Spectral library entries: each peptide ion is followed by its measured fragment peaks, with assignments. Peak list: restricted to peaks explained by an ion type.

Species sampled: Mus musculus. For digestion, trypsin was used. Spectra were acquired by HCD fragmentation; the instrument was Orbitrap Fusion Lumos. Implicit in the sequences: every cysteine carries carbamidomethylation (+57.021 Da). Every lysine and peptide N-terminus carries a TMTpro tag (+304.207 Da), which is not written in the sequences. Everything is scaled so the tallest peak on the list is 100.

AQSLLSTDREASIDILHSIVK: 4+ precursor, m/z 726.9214
896.474 100 b14 2+
953.016 52 b15 2+
1009.558 52 b16 2+
750.505 38 y4
550.389 33 y2
110.071 32 imm(H)
451.320 27 y1
663.473 16 y3
444.285 16 y5 2+
722.420 14 precursor-H2O 4+
748.072 10 b18 3+
722.670 10 precursor-NH3 4+
887.564 8 y5
435.280 8 y5-H2O 2+
719.059 7 b17 3+
782.419 6 b12 2+
225.098 6 int. HS
704.430 5 b4
1120.619 5 b8
838.960 4 b13 2+
591.341 4 b3
338.182 3 int. LHS
207.087 3 int. HS-H2O
251.150 3 int. LH
376.251 3 b1
305.214 3 tag ion
504.312 2 b2
703.384 2 b10 2+
201.123 2 int. SL
869.554 2 y5-H2O
818.790 2 b20 3+
887.471 2 b14-H2O 2+
817.510 2 b5
320.172 2 int. LHS-H2O
Match confidence: 0.99

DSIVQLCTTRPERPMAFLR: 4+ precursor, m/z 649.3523
620.359 100 b3
175.119 59 y1
809.404 57 y13-NH3 2+
734.403 56 y6
725.724 55 y18 3+
929.976 51 y15-NH3 2+
507.274 49 b2
865.947 49 y14-NH3 2+
719.427 46 b4
621.003 29 b13 3+
445.756 26 y7 2+
645.101 26 precursor-NH3 4+
847.487 25 b5
729.389 24 y12-NH3 2+
558.804 21 y9 2+
645.350 20 precursor-NH3 4+ M+1
420.243 18 b1
592.364 18 a3
874.461 18 y14 2+
769.738 18 b17 3+
938.489 17 y15 2+
817.918 16 y13 2+
988.023 15 y16 2+
1079.569 14 y18-NH3 2+
852.951 12 b12 2+
644.852 12 precursor-H2O 4+
101.071 11 imm(Q)
678.864 11 y11-NH3 2+
228.135 9 int. VQ
1099.574 9 y9-NH3
120.081 8 imm(F)
844.440 8 b12-NH3 2+
Match confidence: 0.99